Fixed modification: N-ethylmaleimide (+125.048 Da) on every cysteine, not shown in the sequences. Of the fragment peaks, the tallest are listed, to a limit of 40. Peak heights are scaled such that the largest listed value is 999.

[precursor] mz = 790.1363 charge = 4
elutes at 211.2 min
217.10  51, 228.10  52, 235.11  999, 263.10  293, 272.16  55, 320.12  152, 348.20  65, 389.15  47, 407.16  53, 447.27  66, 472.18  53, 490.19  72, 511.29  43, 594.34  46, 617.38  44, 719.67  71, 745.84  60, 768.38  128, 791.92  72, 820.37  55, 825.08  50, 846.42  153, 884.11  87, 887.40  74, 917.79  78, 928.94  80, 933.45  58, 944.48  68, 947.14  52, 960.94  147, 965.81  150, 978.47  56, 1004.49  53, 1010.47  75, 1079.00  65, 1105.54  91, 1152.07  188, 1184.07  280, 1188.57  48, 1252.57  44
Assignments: 820.37 (y7), 933.45 (y8), 1004.49 (y9), 1105.54 (y10), 1252.57 (y11), 745.84 (y13++), 887.40 (y16++), 960.94 (y17++), 1010.47 (y18++), 1079.00 (y19++), 719.67 (y19+++), 1184.07 (y21++), 846.42 (y23+++), 884.11 (y24+++), 917.79 (y25+++), 965.81 (y27+++), 263.10 (b2), 320.12 (b3), 407.16 (b4), 1188.57 (y11-CH4SO), 928.94 (y17-CH4SO++), 978.47 (y18-CH4SO++), 1152.07 (y21-CH4SO++), 389.15 (b4-H2O), 490.19 (b5-H2O), 944.48 (b18-H2O++), 235.11 (a2), 272.16 (internal TLG), 348.20 (internal PLH), 447.27 (internal PLHV), 594.34 (internal PLHVF)
Assignment: DFGSTLGIPLHVFGPETHM(+15.99)TAICGM(+15.99)ALGK - 99%
Modified residues: oxidation on M19 and oxidation on M25
Formula: C140H217N35O42S3
Monoisotopic mass: 3156.5083 Da
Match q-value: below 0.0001
Neutral mass: 3156.516 Da

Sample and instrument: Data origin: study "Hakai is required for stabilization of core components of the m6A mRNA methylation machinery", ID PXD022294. The sample was sourced from Drosophila melanogaster. Recorded for this sample: strain: S2R+; material: cells; genotype: control knockdown (lacZ dsRNA). Protease used: trypsin. The fragmentation method was HCD, and the measurements were made on Q Exactive Plus.